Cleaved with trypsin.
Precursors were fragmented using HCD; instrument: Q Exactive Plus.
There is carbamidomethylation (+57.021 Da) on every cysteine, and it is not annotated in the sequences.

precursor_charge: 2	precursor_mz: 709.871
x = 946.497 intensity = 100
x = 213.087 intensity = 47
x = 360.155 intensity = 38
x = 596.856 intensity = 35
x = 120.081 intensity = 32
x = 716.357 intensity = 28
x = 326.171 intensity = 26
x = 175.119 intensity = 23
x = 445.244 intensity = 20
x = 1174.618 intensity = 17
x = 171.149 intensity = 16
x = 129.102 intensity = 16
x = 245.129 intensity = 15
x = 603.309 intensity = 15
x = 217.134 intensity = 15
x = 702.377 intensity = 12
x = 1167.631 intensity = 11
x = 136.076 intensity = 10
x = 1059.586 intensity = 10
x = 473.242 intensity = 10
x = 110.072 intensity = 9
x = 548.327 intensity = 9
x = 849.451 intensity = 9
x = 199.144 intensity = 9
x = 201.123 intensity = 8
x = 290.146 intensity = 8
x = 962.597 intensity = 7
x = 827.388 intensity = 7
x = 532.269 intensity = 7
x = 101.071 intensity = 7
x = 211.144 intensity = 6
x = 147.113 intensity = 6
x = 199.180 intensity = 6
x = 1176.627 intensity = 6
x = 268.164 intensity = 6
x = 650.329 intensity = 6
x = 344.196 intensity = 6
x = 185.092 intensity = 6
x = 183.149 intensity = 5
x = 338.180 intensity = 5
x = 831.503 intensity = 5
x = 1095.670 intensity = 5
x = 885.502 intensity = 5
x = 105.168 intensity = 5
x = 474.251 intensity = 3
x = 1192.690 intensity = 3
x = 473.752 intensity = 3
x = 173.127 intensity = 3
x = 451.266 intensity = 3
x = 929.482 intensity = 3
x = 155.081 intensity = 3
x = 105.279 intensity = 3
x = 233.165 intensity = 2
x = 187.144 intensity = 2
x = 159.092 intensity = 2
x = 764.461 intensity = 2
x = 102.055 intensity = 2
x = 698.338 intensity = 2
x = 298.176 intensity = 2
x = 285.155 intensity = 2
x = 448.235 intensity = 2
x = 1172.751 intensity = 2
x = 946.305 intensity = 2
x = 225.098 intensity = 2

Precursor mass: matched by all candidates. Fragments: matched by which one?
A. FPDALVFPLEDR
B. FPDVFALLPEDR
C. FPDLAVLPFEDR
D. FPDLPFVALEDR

D, namely FPDLPFVALEDR.

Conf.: 0.99
Ion assignments:
- 102.055: E immonium
- 120.081: F immonium
- 175.119: y1
- 183.149: int. LP-CO
- 185.092: int. PD-CO
- 211.144: int. LP
- 213.087: int. PD
- 217.134: a2
- 245.129: b2
- 290.146: y2
- 326.171: int. PDL
- 344.196: int. PFV
- 360.155: b3
- 445.244: a4
- 473.242: b4
- 473.752: y8++
- 474.251: y8++ 13C
- 532.269: y4
- 603.309: y5
- 702.377: y6
- 849.451: y7
- 929.482: y8-NH3
- 946.497: y8
- 1059.586: y9
- 1174.618: y10